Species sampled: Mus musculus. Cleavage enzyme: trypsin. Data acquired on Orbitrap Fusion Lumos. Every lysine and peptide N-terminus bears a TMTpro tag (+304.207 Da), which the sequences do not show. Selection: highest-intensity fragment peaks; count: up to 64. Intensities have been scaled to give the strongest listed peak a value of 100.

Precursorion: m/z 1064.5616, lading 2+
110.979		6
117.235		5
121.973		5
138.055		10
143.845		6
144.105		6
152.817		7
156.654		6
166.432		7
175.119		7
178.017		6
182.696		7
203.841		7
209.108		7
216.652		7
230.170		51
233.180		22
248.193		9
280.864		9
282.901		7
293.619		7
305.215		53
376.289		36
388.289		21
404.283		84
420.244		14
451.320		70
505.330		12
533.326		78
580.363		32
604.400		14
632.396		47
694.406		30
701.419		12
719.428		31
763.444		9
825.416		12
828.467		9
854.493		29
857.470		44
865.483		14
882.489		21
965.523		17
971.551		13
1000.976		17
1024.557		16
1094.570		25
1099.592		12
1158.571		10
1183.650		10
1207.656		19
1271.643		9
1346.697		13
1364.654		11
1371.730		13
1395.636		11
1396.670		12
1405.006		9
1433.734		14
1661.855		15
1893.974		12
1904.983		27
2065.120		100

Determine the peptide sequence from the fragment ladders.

Precursor: m/z 1064.5616; charge: 2+; neutral mass: 2127.109 Da.

y-ion series, C-terminus onward, starting at 19.018 (water plus a proton):
y1 451.320: +432.302 = K(+304.21)
y2 580.363: +129.043 = E
y3 694.406: +114.043 = N
y4 857.470: +163.064 = Y
y6 1099.592: +242.122 = a gap that could be E + L/I
Interval from the last y ion to the full peptide (MH+): 1028.52 = a gap, left open

With a proton (1.007) as the starting point, the b ladder from the N-terminus reads:
b1 404.283: +403.276 = V with the terminal +304.21
b2 533.326: +129.043 = E
b3 632.396: +99.070 = V
b4 719.428: +87.032 = S
b5 882.489: +163.061 = Y
b7 1158.571: +276.082 = a gap that could be E + M(+15.99)
b8 1271.643: +113.072 = L/I

From b 882.489, y 1099.592 and the neutral mass: 147.04 = M(+15.99)
From b 1158.571, y 1099.592 and the neutral mass: 129.04 = E

The peptide assignment is VEVSYM(ox)EIYNEK, for which the calculated mass is 2127.106 Da. The ladders do not distinguish L from I.

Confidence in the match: 99%
Fragment ions:
305.215	intact tag
376.289	a1
404.283	b1
451.320	y1
505.330	a2
533.326	b2
580.363	y2
604.400	a3
632.396	b3
694.406	y3
701.419	b4-H2O
719.428	b4
854.493	a5
857.470	y4
882.489	b5
965.523	b6-CH4SO
1094.570	b7-CH4SO
1099.592	y6
1158.571	b7
1207.656	b8-CH4SO
1271.643	b8